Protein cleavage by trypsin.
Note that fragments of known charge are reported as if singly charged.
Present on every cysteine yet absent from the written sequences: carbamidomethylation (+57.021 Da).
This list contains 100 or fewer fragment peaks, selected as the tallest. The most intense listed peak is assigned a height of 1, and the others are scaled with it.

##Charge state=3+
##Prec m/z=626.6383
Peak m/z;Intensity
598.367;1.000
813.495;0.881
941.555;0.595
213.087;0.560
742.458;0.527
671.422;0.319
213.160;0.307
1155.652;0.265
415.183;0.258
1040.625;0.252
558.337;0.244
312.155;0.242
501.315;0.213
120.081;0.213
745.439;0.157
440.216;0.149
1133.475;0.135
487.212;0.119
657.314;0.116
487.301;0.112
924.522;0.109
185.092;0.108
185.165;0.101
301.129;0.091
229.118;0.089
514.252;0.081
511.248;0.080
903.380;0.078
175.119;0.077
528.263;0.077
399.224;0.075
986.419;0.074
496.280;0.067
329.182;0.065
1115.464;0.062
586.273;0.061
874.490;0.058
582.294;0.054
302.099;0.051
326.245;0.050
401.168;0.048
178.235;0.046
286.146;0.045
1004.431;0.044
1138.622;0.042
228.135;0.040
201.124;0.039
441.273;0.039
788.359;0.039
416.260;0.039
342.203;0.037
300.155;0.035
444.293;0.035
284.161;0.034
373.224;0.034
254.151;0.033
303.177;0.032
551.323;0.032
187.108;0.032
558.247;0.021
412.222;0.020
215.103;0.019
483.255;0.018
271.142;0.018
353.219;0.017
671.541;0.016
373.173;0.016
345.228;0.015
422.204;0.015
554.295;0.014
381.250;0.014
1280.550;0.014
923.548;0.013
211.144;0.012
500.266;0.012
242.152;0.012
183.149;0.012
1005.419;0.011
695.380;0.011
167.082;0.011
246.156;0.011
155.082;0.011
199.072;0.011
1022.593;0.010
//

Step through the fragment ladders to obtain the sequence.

The 3+ precursor ion, m/z 626.6383, has neutral mass 1876.893 Da.

y ladder (C-terminus first), start = water + proton (19.018):
y1 175.119: +156.101 = R
y2 246.156: +71.037 = A
y3 345.228: +99.072 = V
y4 444.293: +99.065 = V
y5 501.315: +57.022 = G
y6 598.367: +97.052 = P
y7 745.439: +147.072 = F
y8 874.490: +129.051 = E
How far from the last y ion to MH+? 1003.41 = an unresolved gap

The b series is read from the N-terminus and starts from a proton (1.007):
b2 301.129: +300.122 = a gap that could be H + Y, or N + W
b3 487.212: +186.083 = W
b4 586.273: +99.061 = V
b5 657.314: +71.041 = A
b6 788.359: +131.045 = M
b7 903.380: +115.021 = D
b8 1004.431: +101.051 = T
b9 1133.475: +129.044 = E
b10 1280.550: +147.075 = F

These steps get as far as [300.122]WVAMDTEFPGVVAR, leaving the gaps open.

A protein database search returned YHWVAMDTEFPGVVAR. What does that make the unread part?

YH weighs 300.122, for the gap of 300.122.
The peptide's calculated mass is 1876.893 Da.

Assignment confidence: almost certain, 99%
Peak identities: y(6) = 598.367; y(5) = 501.315; imm(F) = 120.081; y(7) = 745.439; b(9) = 1133.475; b(3) = 487.212; b(5) = 657.314; b(2) = 301.129; b(7) = 903.380; y(1) = 175.119; b(8)-H2O = 986.419; b(9)-H2O = 1115.464; b(4) = 586.273; y(8) = 874.490; b(8) = 1004.431; b(6) = 788.359; y(4) = 444.293; y(7)²⁺ = 373.224; internal PGV = 254.151; internal PGVV = 353.219; y(3) = 345.228; b(10) = 1280.550; y(2) = 246.156